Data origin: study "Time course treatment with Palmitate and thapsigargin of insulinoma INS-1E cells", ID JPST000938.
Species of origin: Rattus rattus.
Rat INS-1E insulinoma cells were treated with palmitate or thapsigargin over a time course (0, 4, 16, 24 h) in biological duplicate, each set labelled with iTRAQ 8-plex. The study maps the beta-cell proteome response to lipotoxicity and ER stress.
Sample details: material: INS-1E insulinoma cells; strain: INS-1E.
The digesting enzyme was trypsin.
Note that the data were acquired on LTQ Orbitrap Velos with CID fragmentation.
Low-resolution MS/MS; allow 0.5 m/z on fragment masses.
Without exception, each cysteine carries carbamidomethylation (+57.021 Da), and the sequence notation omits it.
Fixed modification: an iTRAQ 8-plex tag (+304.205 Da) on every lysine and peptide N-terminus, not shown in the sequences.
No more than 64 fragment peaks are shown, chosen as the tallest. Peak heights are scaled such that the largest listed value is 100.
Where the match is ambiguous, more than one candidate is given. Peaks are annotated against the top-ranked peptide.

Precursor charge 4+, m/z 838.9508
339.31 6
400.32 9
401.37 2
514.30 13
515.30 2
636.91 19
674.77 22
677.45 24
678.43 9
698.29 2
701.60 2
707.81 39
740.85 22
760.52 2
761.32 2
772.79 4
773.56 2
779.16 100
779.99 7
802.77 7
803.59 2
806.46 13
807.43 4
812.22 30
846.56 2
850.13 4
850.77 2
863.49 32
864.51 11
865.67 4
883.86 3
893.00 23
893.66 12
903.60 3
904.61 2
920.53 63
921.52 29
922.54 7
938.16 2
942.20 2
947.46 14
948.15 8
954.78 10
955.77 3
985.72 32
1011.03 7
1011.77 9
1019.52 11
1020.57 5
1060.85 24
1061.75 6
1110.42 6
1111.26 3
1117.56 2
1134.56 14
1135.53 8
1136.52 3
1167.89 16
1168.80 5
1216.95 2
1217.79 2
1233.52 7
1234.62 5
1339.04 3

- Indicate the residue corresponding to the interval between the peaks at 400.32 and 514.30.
  Here the gap is 113.98, a match for asparagine (N) with its residue mass of 114.04.

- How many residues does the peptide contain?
  Residues: 24.

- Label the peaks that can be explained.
  400.32 y3
514.30 y4
806.46 y6
863.49 y7
920.53 y8
1019.52 y9
1134.56 y10
1233.52 y11
903.60 b5
760.52 b8++
954.78 b11++
674.77 b12+++
1060.85 b13++
707.81 b13+++
1110.42 b14++
740.85 b14+++
1167.89 b15++
779.16 b15+++
812.22 b16+++
947.46 b20+++
677.45 y5 or b3
893.00 y21+++ or b19+++
401.37 y3 isotope
515.30 y4 isotope
807.43 y6 isotope
864.51 y7 isotope
921.52 y8 isotope
1020.57 y9 isotope
1135.53 y10 isotope
1234.62 y11 isotope

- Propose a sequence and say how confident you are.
  TRDPEKLALCDIVVDVGGEYNPQR, probability 99%